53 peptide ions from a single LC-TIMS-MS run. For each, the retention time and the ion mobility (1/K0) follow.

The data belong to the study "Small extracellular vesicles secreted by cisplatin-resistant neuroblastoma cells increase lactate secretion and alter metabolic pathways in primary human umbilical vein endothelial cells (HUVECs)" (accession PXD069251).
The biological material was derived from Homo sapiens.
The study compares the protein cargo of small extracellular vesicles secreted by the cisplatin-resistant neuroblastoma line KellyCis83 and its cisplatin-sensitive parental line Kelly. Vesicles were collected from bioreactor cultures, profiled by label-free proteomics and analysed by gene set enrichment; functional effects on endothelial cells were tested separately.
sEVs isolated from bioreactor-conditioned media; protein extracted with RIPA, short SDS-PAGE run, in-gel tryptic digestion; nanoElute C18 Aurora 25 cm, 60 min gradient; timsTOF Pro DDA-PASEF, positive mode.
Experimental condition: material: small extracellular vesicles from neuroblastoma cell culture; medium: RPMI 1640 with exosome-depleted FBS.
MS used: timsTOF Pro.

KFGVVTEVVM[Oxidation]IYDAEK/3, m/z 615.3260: 41.7 min, 1/K0 0.859
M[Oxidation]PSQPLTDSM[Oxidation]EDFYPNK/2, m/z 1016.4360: 27.8 min, 1/K0 1.141
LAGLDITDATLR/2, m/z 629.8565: 37.9 min, 1/K0 0.925
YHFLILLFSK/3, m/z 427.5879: 48.2 min, 1/K0 0.755
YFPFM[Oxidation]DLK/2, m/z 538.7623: 38.1 min, 1/K0 0.883
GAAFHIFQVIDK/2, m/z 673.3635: 31.5 min, 1/K0 0.974
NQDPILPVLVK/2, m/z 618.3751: 39.3 min, 1/K0 0.913
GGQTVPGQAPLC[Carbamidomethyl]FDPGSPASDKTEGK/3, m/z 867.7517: 28.4 min, 1/K0 0.935
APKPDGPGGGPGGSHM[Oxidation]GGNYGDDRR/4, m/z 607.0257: 9.2 min, 1/K0 0.886
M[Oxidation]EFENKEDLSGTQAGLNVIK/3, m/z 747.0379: 28.9 min, 1/K0 1.011
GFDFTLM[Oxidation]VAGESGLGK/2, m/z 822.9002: 44.0 min, 1/K0 1.036
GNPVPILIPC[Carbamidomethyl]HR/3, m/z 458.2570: 29.2 min, 1/K0 0.786
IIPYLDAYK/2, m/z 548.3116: 35.3 min, 1/K0 0.867
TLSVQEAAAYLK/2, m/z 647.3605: 36.4 min, 1/K0 0.940
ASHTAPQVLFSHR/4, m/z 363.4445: 15.2 min, 1/K0 0.716
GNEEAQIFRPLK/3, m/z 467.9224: 24.9 min, 1/K0 0.770
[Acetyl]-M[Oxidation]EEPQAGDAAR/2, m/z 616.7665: 13.2 min, 1/K0 0.878
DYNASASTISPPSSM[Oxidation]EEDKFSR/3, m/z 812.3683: 24.1 min, 1/K0 0.911
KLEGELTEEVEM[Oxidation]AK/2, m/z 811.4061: 23.5 min, 1/K0 1.053
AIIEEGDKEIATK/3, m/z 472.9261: 17.4 min, 1/K0 0.777
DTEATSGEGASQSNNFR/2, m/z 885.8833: 13.2 min, 1/K0 1.028
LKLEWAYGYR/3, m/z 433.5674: 32.0 min, 1/K0 0.747
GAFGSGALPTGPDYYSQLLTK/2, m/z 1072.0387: 46.0 min, 1/K0 1.193
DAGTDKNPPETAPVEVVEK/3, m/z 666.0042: 21.8 min, 1/K0 0.833
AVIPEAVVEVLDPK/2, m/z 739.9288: 50.0 min, 1/K0 1.005
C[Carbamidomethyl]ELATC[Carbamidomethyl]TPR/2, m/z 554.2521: 13.2 min, 1/K0 0.883
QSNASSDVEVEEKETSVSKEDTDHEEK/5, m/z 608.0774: 13.3 min, 1/K0 0.846
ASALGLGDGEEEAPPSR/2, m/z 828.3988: 23.6 min, 1/K0 1.025
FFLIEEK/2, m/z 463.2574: 34.9 min, 1/K0 0.833
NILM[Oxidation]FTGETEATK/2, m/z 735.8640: 31.1 min, 1/K0 0.973
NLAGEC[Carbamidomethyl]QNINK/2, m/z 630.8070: 12.4 min, 1/K0 0.911
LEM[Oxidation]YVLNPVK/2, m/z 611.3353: 28.1 min, 1/K0 0.915
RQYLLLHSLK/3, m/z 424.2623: 20.9 min, 1/K0 0.760
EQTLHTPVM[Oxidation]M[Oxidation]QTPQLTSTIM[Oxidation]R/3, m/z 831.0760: 27.2 min, 1/K0 0.929
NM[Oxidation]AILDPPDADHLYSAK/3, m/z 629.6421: 29.5 min, 1/K0 0.894
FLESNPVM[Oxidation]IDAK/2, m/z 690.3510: 29.2 min, 1/K0 0.964
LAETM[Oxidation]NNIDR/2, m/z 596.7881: 11.6 min, 1/K0 0.883
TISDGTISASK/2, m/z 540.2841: 13.7 min, 1/K0 0.847
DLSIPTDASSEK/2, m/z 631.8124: 24.2 min, 1/K0 0.909
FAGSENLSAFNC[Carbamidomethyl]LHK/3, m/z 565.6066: 28.8 min, 1/K0 0.842
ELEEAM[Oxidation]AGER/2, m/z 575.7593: 11.0 min, 1/K0 0.860
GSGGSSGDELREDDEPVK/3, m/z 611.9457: 13.6 min, 1/K0 0.828
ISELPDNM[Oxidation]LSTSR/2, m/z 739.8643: 23.2 min, 1/K0 0.973
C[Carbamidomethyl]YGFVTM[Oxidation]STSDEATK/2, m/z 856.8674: 22.4 min, 1/K0 1.032
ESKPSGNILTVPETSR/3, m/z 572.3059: 22.4 min, 1/K0 0.805
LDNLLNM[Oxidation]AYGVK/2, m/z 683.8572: 33.5 min, 1/K0 0.966
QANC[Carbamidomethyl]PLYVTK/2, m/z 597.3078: 17.6 min, 1/K0 0.903
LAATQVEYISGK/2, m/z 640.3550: 24.2 min, 1/K0 0.930
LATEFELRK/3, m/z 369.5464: 20.1 min, 1/K0 0.718
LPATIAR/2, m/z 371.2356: 15.1 min, 1/K0 0.746
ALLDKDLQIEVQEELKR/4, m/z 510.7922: 36.9 min, 1/K0 0.803
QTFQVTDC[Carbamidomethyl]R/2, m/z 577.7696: 16.6 min, 1/K0 0.884
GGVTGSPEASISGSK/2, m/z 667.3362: 15.3 min, 1/K0 0.919